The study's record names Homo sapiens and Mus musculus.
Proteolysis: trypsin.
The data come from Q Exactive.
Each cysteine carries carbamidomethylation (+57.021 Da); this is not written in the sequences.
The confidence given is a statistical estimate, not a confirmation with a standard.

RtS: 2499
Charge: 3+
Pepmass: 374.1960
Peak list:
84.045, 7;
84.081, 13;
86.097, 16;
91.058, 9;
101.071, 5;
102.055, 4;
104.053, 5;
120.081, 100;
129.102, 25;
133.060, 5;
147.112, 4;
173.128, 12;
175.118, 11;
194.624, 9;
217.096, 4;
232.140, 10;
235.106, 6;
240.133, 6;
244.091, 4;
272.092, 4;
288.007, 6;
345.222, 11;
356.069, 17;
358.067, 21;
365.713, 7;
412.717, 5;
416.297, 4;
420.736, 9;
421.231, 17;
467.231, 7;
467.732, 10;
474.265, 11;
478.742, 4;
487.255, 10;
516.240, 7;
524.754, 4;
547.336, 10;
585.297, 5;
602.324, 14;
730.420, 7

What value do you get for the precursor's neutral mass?
A neutral mass of 1119.566 Da follows from (m/z − 1.00728) × 3.

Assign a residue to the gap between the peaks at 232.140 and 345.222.
The gap comes to 113.082. The residue that fits is leucine or isoleucine (L/I), residue mass 113.084.

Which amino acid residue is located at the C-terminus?
R (arginine).

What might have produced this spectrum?
FDQKQELGR, probability 0.99

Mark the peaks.
120.081 immonium F
421.231 y7-NH3++
86.097 immonium L/I
602.324 y5
84.081 immonium K-NH3
175.118 y1
474.265 y4
345.222 y3
487.255 y8++
232.140 y2
420.736 y7-H2O++
84.045 immonium E-H2O
730.420 y6
365.713 y6++
235.106 a2
101.071 immonium Q
585.297 y5-NH3
102.055 immonium E
244.091 internal DQ
478.742 y8-NH3++

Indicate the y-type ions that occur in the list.
y1, y2, y3, y4, y5, y6 and y8.